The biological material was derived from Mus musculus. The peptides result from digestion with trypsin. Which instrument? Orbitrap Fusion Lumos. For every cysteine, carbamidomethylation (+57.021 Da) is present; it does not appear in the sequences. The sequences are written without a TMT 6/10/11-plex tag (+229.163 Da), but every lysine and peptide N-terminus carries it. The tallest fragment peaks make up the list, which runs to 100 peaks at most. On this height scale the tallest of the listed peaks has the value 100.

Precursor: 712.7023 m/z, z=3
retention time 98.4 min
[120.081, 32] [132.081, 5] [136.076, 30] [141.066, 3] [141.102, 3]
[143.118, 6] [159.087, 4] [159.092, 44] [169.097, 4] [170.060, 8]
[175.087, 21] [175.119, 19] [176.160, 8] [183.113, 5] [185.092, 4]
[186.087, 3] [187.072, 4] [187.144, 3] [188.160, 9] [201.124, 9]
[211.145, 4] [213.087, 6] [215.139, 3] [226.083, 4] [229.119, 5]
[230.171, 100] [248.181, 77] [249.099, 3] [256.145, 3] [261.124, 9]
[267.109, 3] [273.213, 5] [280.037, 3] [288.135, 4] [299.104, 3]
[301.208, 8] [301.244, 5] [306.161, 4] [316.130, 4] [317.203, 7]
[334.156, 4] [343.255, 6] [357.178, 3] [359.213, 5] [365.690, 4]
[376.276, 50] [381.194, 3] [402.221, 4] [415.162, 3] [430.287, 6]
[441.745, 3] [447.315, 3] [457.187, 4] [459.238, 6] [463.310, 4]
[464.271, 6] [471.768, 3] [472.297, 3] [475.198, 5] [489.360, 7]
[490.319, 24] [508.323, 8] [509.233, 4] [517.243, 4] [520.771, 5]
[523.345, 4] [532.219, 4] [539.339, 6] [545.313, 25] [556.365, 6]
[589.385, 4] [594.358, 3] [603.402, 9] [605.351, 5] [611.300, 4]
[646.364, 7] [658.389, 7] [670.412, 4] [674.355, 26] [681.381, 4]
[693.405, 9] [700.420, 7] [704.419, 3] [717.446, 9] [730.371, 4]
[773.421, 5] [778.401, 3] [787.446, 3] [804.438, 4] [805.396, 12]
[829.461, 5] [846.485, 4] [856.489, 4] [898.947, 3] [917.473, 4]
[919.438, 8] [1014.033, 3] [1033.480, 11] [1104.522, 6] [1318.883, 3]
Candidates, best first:
1. SIDEMNNAWENLNK 99%
Mods: only the fixed ones; Formula: C86[13C]8H148N22[15N]2O30S; Precursor error: +6.0 ppm; Matched intensity: 41%; Cleavages seen: 13 of 13; Source protein: Microtubule-actin cross-linking factor 1, isoforms 6/7 (Macf1, Q69ZZ9)
Peak labels: {"imm(W)": 159.092, "intact tag": 230.171, "b_1": 317.203, "int. ENL": 357.178, "y_1": 376.276, "b_2": 430.287, "y_2": 490.319, "b_3": 545.313, "y_3": 603.402, "a_4": 646.364, "b_4": 674.355, "y_4-NH3": 700.420, "y_4": 717.446, "b_5": 805.396, "y_5-NH3": 829.461, "y_5": 846.485, "b_6": 919.438, "b_7": 1033.480, "b_8": 1104.522}